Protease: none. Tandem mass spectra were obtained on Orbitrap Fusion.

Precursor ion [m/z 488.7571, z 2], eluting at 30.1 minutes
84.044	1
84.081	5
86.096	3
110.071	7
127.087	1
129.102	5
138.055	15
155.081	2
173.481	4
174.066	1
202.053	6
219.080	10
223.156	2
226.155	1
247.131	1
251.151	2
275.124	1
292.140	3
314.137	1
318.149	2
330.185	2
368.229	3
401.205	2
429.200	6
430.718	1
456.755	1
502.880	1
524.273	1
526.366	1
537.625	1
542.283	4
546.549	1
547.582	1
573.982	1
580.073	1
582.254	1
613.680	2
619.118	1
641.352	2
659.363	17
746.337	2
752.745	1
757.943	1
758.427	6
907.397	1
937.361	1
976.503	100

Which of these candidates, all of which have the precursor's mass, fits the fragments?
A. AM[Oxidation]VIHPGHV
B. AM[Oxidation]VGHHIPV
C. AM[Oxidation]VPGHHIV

Choice C (AM[Oxidation]VPGHHIV). Counting the matched b and y ions gives 5 for A, 5 for B and 7 for C.

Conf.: secure
Ion assignments: L/I immonium at 86.096, H immonium at 110.071, b2-CH4SO at 155.081, b2 at 219.080, int(PGH) at 292.140, b3 at 318.149, y6++ at 330.185, y3 at 368.229, int(PGHH) at 429.200, p-CH4SO++ at 456.755, int(PGHHI) at 542.283, y6 at 659.363, b7 at 746.337, y7 at 758.427, p at 976.503